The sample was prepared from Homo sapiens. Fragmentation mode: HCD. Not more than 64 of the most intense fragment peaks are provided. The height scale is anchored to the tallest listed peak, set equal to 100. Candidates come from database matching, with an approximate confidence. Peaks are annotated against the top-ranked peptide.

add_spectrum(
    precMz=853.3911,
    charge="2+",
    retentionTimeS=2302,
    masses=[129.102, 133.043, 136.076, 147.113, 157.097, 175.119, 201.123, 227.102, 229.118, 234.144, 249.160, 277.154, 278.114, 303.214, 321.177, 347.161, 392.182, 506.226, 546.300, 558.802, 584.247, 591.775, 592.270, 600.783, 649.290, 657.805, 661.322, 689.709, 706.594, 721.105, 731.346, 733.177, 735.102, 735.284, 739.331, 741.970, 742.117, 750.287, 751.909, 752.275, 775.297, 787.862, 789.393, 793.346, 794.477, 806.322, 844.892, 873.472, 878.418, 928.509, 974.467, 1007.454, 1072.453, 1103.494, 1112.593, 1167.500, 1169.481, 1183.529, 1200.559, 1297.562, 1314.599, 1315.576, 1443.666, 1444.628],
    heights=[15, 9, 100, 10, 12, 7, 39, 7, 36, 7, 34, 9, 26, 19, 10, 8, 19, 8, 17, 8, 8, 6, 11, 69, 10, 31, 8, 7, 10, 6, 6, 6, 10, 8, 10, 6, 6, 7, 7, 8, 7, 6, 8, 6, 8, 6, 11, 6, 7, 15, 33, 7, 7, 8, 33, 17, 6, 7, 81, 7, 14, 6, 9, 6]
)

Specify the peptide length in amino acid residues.
The peptide has 14 residues.

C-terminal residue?
Lysine, K.

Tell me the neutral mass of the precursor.
M = (m/z − 1.00728) × 2 = 1704.768 Da.

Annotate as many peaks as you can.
{"147.113": "y1", "303.214": "y2", "546.300": "y4", "661.322": "y5", "789.393": "y6", "974.467": "y8", "1103.494": "y9", "1200.559": "y10", "600.783": "y10^2", "1314.599": "y11", "657.805": "y11^2", "739.331": "y12^2", "229.118": "b2", "392.182": "b3", "506.226": "b4", "129.102": "y1-H2O", "1183.529": "y10-NH3", "591.775": "y10-H2O^2", "592.270": "y10-NH3^2", "1297.562": "y11-NH3", "649.290": "y11-NH3^2", "201.123": "a2", "227.102": "int PE", "249.160": "int LY-CO", "277.154": "int LY", "278.114": "int YN", "136.076": "imm Y"}

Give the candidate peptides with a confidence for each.
1. DLYNPEGQQDQDRK - 99%